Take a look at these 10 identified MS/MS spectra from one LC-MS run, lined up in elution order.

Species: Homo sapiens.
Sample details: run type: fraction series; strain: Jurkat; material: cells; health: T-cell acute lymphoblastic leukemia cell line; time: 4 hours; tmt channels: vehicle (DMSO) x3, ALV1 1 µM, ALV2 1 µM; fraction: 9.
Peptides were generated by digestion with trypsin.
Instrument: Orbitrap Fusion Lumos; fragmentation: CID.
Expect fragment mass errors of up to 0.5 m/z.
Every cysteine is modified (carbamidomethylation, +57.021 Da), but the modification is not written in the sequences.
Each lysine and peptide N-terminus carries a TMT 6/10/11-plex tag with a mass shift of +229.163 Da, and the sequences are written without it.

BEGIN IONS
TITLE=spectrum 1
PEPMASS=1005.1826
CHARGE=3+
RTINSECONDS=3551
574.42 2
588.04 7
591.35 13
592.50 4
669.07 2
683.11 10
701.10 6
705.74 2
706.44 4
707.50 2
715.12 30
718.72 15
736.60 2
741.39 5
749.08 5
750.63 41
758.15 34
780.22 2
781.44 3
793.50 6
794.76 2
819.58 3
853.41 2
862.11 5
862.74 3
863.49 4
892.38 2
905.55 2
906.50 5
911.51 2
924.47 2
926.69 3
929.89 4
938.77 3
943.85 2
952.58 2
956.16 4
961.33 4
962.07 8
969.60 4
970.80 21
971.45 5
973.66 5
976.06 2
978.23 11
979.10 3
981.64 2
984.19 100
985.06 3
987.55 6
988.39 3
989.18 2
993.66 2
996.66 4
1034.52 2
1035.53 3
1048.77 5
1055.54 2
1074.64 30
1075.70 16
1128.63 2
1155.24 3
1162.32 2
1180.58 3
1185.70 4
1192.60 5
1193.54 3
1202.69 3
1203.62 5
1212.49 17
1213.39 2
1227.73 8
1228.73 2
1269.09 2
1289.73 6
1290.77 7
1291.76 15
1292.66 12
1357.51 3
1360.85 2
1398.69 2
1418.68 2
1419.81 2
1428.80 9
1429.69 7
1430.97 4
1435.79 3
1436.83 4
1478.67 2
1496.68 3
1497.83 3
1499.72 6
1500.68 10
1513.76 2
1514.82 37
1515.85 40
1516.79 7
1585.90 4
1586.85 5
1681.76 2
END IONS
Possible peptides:
1) ASM[Oxidation]QLEETGVHAPGASQPSALDQSK (98%)
Matched peaks: 591.35: y3; 706.44: y4; 819.58: y5; 1074.64: y8; 1202.69: y9; 1289.73: y10; 1514.82: y13; 758.15: y13²⁺; 1585.90: y14; 793.50: y14²⁺; 862.11: y15²⁺; 911.51: y16²⁺; 905.55: b6; 1034.52: b7; 1192.60: b9; 1291.76: b10; 1428.80: b11; 715.12: b11²⁺; 1499.72: b12; 750.63: b12²⁺; 906.50: b16²⁺; 970.80: b17²⁺; 1212.49: b22²⁺; 1185.70: y9-NH3; 592.50: y3+i; 707.50: y4+i; 1075.70: y8+i; 1193.54: b9+i; 1292.66: b10+i; 1429.69: b11+i; 1515.85: y13+i

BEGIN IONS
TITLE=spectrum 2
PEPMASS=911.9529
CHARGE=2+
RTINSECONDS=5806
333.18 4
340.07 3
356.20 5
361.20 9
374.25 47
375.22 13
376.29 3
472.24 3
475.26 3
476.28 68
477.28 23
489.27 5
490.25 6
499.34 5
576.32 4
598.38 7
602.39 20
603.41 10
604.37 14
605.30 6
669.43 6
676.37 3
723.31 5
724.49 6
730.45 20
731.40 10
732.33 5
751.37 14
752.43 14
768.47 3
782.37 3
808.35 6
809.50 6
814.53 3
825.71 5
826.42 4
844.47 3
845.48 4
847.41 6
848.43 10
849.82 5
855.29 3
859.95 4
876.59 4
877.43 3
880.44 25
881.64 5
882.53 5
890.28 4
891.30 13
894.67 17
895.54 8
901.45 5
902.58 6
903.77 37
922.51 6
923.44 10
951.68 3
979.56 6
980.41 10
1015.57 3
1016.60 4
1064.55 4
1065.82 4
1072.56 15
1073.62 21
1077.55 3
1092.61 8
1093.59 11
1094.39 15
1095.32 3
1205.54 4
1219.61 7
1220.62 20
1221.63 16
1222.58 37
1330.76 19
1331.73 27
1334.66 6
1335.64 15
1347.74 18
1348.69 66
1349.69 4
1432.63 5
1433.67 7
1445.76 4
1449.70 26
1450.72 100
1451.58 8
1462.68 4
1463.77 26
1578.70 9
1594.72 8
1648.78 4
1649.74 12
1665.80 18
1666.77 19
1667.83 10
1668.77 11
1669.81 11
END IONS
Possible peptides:
1) MDQFGNGLEIDQAR (99%)
Matched peaks: 374.25: y3; 489.27: y4; 602.39: y5; 731.40: y6; 844.47: y7; 901.45: y8; 1015.57: y9; 1072.56: y10; 1219.61: y11; 1347.74: y12; 1462.68: y13; 361.20: b1; 476.28: b2; 604.37: b3; 751.37: b4; 808.35: b5; 922.51: b6; 979.56: b7; 1092.61: b8; 1221.63: b9; 1334.66: b10; 1449.70: b11; 1648.78: b13; 356.20: y3-H2O; 472.24: y4-NH3; 826.42: y7-H2O; 1330.76: y12-NH3; 1445.76: y13-NH3; 1432.63: b11-NH3; 333.18: a1; 576.32: a3; 1064.55: a8; 375.22: y3+i; 477.28: b2+i; 603.41: y5+i; 605.30: b3+i; 732.33: y6+i

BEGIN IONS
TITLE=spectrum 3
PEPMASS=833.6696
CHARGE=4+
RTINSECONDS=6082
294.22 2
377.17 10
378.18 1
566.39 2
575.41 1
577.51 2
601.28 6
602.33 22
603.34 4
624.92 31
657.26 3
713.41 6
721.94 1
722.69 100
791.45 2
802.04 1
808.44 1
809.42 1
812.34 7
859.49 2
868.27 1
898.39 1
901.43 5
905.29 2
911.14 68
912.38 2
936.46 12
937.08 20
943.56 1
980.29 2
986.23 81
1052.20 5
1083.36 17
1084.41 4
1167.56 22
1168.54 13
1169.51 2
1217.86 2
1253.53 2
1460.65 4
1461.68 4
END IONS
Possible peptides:
1) TPAQLAGHMQTHLGGAAPPVPGDAPQPQPTC (90%)
Matched peaks: 377.17: y3; 602.33: y5; 1167.56: y11; 1460.65: y14; 901.43: b16²⁺; 601.28: b16³⁺; 936.46: b17²⁺; 624.92: b17³⁺; 657.26: b18³⁺; 1083.36: b20²⁺; 722.69: b20³⁺; 812.34: b23³⁺; 911.14: b26³⁺; 986.23: b28³⁺; 713.41: y6-NH3; 378.18: y3+i; 603.34: y5+i; 1168.54: y11+i; 1461.68: y14+i

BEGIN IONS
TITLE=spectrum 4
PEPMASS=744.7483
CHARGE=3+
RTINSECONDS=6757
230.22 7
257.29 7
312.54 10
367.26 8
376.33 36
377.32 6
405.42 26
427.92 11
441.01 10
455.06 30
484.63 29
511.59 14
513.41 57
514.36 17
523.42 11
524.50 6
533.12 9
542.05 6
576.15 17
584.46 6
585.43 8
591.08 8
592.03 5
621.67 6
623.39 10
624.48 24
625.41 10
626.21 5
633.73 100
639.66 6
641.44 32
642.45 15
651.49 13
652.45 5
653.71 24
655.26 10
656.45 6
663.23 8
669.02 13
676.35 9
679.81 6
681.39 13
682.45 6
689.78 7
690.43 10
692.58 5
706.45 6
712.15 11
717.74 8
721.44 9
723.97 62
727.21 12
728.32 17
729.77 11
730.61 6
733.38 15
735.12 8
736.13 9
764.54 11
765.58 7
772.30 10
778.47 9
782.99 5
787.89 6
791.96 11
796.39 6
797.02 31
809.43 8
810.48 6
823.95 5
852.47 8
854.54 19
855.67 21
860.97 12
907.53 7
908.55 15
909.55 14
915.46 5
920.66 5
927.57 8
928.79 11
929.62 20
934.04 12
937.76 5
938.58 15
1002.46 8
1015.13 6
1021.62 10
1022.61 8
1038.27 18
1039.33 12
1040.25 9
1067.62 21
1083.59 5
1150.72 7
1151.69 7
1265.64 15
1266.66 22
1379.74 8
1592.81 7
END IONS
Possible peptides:
1) HWQQVLEDINVQHK (99%)
Matched peaks: 376.33: y1; 513.41: y2; 257.29: y2²⁺; 641.44: y3; 854.54: y5; 427.92: y5²⁺; 484.63: y6²⁺; 542.05: y7²⁺; 663.23: y9²⁺; 367.26: b1; 681.39: b3; 809.43: b4; 405.42: b4²⁺; 908.55: b5; 455.06: b5²⁺; 1021.62: b6; 511.59: b6²⁺; 1150.72: b7; 576.15: b7²⁺; 1265.64: b8; 633.73: b8²⁺; 796.39: b11²⁺; 623.39: y3-H2O; 624.48: b8-H2O²⁺ or y3-NH3; 377.32: y1+i; 514.36: y2+i; 642.45: y3+i; 682.45: b3+i; 1022.61: b6+i

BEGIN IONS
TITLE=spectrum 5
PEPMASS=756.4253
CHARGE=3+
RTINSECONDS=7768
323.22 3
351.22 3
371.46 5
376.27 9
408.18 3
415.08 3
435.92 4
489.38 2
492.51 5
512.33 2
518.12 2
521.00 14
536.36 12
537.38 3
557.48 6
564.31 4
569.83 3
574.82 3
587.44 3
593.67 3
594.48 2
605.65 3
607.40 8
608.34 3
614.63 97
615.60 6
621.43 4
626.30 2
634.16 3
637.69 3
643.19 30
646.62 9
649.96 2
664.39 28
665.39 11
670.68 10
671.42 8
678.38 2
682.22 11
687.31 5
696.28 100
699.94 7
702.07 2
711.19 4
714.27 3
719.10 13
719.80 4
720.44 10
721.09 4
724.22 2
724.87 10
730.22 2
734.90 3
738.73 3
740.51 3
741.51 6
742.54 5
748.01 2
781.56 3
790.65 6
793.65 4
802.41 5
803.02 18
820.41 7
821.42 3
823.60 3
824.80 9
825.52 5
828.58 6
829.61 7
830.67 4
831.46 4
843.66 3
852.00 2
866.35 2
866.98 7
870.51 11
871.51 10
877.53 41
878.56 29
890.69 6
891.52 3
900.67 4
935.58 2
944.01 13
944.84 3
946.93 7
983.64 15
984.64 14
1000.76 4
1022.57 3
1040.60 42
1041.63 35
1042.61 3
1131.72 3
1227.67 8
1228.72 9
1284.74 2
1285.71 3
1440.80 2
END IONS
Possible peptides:
1) GAAQLAELGPPGVGGVGACK (99%)
Matched peaks: 376.27: y1; 536.36: y2; 607.40: y3; 664.39: y4; 820.41: y6; 877.53: y7; 1227.67: y11; 614.63: y11²⁺; 1284.74: y12; 643.19: y12²⁺; 741.51: b6; 870.51: b7; 983.64: b8; 1040.60: b9; 521.00: b9²⁺; 646.62: b12²⁺; 696.28: b13²⁺; 724.87: b14²⁺; 537.38: y2+i; 608.34: y3+i; 665.39: y4+i; 821.42: y6+i; 878.56: y7+i; 1041.63: b9+i

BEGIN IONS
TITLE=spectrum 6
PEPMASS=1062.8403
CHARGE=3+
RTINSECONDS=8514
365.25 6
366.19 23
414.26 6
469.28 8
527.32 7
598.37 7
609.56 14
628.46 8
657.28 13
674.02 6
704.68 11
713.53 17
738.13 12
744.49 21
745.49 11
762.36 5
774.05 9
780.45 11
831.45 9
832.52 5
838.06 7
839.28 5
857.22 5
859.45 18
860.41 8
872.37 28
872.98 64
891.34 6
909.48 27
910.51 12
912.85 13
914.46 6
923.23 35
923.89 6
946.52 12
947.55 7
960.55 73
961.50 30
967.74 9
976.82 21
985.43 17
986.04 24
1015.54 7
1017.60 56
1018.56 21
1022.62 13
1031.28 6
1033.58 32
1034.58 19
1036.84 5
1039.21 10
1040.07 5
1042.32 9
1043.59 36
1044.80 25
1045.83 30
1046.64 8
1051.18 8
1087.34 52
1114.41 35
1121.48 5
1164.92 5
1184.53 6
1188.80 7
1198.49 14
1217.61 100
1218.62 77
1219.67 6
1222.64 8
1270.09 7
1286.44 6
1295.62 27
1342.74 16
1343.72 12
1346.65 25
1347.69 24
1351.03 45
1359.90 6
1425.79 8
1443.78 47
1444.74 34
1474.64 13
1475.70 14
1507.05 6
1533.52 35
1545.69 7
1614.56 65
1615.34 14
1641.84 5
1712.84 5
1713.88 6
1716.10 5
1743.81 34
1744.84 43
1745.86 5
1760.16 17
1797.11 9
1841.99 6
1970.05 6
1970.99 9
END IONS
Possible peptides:
1) AIGSGESETPPSTPTAQEPSSSGGFEFFR (99%)
Matched peaks: 469.28: y3; 598.37: y4; 859.45: y7; 946.52: y8; 1033.58: y9; 1217.61: y11; 609.56: y11²⁺; 1346.65: y12; 674.02: y12²⁺; 1474.64: y13; 738.13: y13²⁺; 1545.69: y14; 1743.81: y16; 872.37: y16²⁺; 923.23: y17²⁺; 1114.41: y21²⁺; 414.26: b2; 744.49: b6; 831.45: b7; 960.55: b8; 1342.74: b12; 1641.84: b15; 1712.84: b16; 857.22: b16²⁺; 1970.05: b18; 985.43: b18²⁺; 1359.90: b26²⁺; 1507.05: b28²⁺; 1043.59: b9-H2O; 1425.79: b13-H2O; 976.82: b18-H2O²⁺; 1443.78: b13 or y28²⁺; 832.52: b7+i; 860.41: y7+i; 947.55: y8+i; 961.50: b8+i; 1034.58: y9+i; 1218.62: y11+i; 1343.72: b12+i; 1347.69: y12+i; 1475.70: y13+i; 1713.88: b16+i; 1744.84: y16+i; 1970.99: b18+i

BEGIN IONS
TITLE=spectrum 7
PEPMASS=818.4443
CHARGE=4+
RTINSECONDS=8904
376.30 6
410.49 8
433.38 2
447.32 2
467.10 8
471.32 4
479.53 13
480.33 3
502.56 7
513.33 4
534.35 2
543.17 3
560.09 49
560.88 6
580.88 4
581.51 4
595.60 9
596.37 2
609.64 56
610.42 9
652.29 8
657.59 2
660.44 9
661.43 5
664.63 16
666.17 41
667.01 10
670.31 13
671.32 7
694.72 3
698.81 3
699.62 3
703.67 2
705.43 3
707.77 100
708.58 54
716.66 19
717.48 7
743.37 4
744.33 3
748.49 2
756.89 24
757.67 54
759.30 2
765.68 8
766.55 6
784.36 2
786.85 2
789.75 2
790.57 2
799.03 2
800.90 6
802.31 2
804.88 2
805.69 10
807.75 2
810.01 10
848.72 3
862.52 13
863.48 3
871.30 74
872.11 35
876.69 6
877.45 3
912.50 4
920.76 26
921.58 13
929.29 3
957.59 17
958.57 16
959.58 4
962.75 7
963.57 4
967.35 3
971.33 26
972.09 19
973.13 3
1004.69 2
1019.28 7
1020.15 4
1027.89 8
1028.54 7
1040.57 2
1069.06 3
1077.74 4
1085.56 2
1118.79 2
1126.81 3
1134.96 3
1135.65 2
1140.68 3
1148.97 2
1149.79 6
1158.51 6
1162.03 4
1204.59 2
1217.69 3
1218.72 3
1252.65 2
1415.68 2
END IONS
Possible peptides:
1) LQPHNLADVLTVNPDSPASDPTVFHK (99%)
Matched peaks: 376.30: y1; 513.33: y2; 660.44: y3; 957.59: y6; 479.53: y6²⁺; 664.63: y10²⁺; 920.76: y15²⁺; 971.33: y16²⁺; 1027.89: y17²⁺; 471.32: b2; 705.43: b4; 560.09: b8²⁺; 1217.69: b9; 609.64: b9²⁺; 666.17: b10²⁺; 716.66: b11²⁺; 756.89: y19³⁺ or b12-H2O²⁺; 871.30: y14²⁺ or b14²⁺; 661.43: y3+i

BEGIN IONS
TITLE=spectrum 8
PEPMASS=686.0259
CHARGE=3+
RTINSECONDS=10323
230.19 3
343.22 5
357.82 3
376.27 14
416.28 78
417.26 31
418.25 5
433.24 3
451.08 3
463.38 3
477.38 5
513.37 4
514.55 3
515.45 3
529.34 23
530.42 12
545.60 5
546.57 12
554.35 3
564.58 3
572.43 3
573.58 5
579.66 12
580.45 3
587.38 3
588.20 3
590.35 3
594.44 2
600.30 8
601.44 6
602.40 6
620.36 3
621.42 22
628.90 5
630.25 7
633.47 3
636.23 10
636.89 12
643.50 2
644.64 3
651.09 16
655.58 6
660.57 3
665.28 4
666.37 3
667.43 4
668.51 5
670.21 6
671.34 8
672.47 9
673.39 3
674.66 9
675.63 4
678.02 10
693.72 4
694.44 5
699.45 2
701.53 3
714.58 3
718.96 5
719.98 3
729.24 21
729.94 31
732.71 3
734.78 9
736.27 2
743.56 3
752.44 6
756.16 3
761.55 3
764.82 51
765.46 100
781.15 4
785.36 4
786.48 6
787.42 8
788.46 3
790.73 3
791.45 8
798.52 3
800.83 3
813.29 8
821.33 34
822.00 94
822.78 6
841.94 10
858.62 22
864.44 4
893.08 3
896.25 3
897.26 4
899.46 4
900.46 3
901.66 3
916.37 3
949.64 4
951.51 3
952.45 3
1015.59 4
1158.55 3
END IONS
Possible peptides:
1) GPELCLEELDAAIPGSR (90%)
Matched peaks: 416.28: y4; 529.34: y5; 600.30: y6; 671.34: y7; 513.37: b3; 729.24: b11²⁺; 764.82: b12²⁺; 821.33: b13²⁺; 579.66: y11²⁺ or b8²⁺; 636.23: y12²⁺ or b9²⁺; 417.26: y4+i

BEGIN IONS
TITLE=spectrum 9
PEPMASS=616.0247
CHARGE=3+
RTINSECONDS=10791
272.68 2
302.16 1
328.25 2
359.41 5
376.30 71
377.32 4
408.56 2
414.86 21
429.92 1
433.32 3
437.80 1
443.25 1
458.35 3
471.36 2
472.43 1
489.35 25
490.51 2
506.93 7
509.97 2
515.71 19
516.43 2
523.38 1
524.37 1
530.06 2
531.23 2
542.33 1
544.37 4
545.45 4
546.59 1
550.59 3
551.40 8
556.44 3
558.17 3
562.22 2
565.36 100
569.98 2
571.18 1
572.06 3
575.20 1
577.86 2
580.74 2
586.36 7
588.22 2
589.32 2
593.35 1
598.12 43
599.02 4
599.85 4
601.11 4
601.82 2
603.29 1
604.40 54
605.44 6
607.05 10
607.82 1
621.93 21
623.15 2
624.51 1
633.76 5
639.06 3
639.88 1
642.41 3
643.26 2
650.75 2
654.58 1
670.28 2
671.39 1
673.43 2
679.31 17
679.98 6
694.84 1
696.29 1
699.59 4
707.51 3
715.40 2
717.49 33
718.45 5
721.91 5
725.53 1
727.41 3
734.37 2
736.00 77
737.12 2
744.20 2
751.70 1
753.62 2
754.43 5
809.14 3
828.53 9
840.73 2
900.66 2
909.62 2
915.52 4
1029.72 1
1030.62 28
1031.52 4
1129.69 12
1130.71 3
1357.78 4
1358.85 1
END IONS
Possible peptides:
1) LQDELSDVIDIK (99%)
Matched peaks: 376.30: y1; 489.35: y2; 604.40: y3; 717.49: y4; 509.97: y7²⁺; 715.40: b4; 828.53: b5; 414.86: b5²⁺; 915.52: b6; 1030.62: b7; 515.71: b7²⁺; 1129.69: b8; 565.36: b8²⁺; 736.00: b11²⁺; 506.93: b7-H2O²⁺; 556.44: b8-H2O²⁺; 621.93: b9²⁺ or y9-H2O²⁺; 679.31: b10²⁺ or y10-H2O²⁺; 377.32: y1+i; 490.51: y2+i; 605.44: y3+i; 718.45: y4+i; 1031.52: b7+i; 1130.71: b8+i

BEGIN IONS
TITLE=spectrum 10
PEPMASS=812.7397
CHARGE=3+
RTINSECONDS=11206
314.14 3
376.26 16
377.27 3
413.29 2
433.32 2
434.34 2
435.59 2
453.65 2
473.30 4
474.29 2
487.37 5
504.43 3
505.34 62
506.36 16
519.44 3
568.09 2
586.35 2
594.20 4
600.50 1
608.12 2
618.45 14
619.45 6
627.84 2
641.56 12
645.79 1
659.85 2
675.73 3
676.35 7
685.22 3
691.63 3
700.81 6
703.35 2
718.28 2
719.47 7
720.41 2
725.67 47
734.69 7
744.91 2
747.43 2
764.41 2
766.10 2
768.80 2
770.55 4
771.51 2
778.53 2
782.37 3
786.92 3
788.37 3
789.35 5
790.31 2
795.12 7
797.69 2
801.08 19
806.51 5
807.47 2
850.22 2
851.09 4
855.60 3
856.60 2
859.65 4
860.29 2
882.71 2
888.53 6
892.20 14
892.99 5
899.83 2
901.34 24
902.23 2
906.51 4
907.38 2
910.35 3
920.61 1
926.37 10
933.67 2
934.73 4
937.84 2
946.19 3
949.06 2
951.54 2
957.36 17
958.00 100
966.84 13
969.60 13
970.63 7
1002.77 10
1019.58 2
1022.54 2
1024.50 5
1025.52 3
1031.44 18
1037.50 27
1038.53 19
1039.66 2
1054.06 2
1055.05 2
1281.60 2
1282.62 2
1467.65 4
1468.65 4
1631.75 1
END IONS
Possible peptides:
1) CDICQMPFSVYSTLEK (99%)
Matched peaks: 376.26: y1; 505.34: y2; 618.45: y3; 719.47: y4; 806.51: y5; 969.60: y6; 906.51: b5; 1037.50: b6; 1281.60: b8; 641.56: b8²⁺; 1467.65: b10; 1031.44: b15²⁺; 888.53: b5-H2O; 725.67: b10-H2O²⁺; 957.36: b14-H2O²⁺ or y14-H2O²⁺; 966.84: y14²⁺ or b14²⁺; 377.27: y1+i; 506.36: y2+i; 619.45: y3+i; 720.41: y4+i; 807.47: y5+i; 907.38: b5+i; 970.63: y6+i; 1038.53: b6+i